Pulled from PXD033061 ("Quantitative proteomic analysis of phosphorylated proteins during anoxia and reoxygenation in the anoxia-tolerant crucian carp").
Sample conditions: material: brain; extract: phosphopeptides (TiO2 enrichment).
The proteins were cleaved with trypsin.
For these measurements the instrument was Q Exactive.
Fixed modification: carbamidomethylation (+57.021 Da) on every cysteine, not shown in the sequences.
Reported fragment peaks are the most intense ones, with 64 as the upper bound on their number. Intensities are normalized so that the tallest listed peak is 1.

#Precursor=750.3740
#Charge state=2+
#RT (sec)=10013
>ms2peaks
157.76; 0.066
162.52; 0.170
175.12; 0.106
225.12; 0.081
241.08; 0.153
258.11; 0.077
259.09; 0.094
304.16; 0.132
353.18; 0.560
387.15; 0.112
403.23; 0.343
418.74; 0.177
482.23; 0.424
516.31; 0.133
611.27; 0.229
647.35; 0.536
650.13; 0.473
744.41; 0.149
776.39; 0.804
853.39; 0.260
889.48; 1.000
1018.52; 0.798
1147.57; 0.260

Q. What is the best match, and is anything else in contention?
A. [Gln->pyro-Glu]-QLQEELEMLVER (near certain, 99%)

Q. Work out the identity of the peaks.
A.
889.48,y7
776.39,y6
1018.52,y8
353.18,b3
647.35,y5
482.23,b4
403.23,y3
1147.57,y9
853.39,b7
611.27,b5
241.08,int. EE-18
516.31,y4
304.16,y2
175.12,y1
259.09,int. EE
225.12,b2
258.11,int. QE

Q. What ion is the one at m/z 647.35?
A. That's y5 at m/z 647.35, in other words the last 5 residues (MLVER), charge 1+.

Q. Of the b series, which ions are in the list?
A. b2, b3, b4, b5 and b7.

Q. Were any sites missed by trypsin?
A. The peptide contains none.

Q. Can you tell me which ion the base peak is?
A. You are looking at y7 at m/z 889.48, which corresponds to the last 7 residues (LEMLVER), charge 1+.